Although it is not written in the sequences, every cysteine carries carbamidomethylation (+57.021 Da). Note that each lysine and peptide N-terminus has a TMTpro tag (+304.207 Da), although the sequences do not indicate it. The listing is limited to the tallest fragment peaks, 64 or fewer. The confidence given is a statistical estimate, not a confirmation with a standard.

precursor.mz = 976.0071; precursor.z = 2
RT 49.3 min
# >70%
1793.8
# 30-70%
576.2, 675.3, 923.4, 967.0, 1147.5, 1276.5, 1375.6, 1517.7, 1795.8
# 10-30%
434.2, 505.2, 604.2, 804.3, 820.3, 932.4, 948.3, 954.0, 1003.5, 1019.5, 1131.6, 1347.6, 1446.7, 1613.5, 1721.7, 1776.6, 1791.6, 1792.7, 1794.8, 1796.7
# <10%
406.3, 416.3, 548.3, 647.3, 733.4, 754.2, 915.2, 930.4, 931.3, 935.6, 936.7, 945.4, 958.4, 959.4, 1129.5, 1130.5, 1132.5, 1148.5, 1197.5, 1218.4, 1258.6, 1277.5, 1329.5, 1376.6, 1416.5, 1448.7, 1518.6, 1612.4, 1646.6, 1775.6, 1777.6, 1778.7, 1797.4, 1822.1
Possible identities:
#1 EAAVEQAQSETSLGAR, 99%
PTMs: only the fixed ones; Elemental formula: C74[13C]7H136N22[15N]2O31; Mass error: +0.9 ppm; Backbone bonds with an ion: 12 of 15; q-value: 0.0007; Residues whose order the peaks leave open: L13-R16
Identified fragments: 406.3 a1+ | 416.3 y4+ | 434.2 b1+ | 505.2 b2+ | 548.3 a3+ | 576.2 b3+ | 604.2 y6+ | 647.3 a4+ | 675.3 b4+ | 733.4 y7+ | 804.3 b5+ | 820.3 y8+ | 930.4 y9-H2O+ | 931.3 y9-NH3+ | 932.4 b6+ | 948.3 y9+ | 967.0 prec-H2O++ | 1003.5 b7+ | 1019.5 y10+ | 1129.5 y11-H2O+ | 1130.5 y11-NH3+ | 1131.6 b8+ | 1132.5 b8+ isotope | 1147.5 y11+ | 1148.5 y11+ isotope | 1218.4 b9+ | 1258.6 y12-H2O+ | 1276.5 y12+ | 1277.5 y12+ isotope | 1329.5 b10-H2O+ | 1347.6 b10+ | 1375.6 y13+ | 1376.6 y13+ isotope | 1446.7 y14+ | 1448.7 b11+ | 1517.7 y15+ | 1518.6 y15+ isotope

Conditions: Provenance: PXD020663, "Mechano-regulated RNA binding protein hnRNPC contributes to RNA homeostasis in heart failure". Species: Homo sapiens. The protein sample was treated with trypsin for digestion. The mass spectrometer used was Orbitrap Fusion Lumos, with CID as the fragmentation method. Fragment tolerance: 0.5 m/z.